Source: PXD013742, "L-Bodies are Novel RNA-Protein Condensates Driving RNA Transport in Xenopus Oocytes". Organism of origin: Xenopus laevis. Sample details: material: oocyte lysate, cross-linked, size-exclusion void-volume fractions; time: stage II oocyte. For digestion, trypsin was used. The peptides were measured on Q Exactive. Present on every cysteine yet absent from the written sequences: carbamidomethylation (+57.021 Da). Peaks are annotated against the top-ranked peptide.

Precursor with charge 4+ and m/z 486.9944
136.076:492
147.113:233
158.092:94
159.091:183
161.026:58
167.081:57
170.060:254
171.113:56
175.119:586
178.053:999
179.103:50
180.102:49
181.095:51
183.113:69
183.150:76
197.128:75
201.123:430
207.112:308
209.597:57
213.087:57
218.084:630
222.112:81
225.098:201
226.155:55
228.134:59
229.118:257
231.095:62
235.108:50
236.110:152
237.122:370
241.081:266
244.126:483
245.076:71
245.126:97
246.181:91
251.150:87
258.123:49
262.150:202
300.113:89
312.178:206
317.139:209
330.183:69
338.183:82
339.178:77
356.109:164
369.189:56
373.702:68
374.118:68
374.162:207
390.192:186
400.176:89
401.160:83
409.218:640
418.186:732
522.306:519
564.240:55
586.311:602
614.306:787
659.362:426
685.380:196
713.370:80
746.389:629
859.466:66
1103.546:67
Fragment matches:
y_1+ +R	175.119
y_2+ +S	262.150
y_3+ +F	409.218
y_4+ +L	522.306
y_5+ +H	659.362
y_5++	330.183
y_6+ +S	746.389
y_6++	373.702
y_9+ +EDL	1103.546
b_2+ +CR	317.139
b_3+ +T	418.186
b_3++	209.597
b_4++ +P	258.123
b_5+ +V	614.306
b_6+ +V	713.370
y_1-NH3+	158.092
y_2-NH3+	245.126
b_2-NH3+	300.113
b_3-H2O+	400.176
b_3-NH3+	401.160
a_3+	390.192
a_5+	586.311
a_6+	685.380
internal LS-H2O	183.113
internal PV	197.128
internal LS	201.123
internal FS-CO	207.112
internal SH	225.098
internal VE	229.118
internal FS	235.108
internal ED	245.076
internal HL	251.150
internal LSH	338.183
internal EED-H2O	356.109
internal EED	374.118
Plausible peptides: {"CRTPVVEEDLSHLFSR": "99%"}
PTMs: only the fixed ones; Molecular formula: C83H133N25O27S; Monoisotopic mass: 1943.9523 Da; Mass error: -2.0 ppm; Share of listed intensity explained: 60%; Bonds covered: 12 of 15; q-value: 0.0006; Precursor neutral mass: 1943.948 Da; Order taken from the database: C1-R2, E8-L10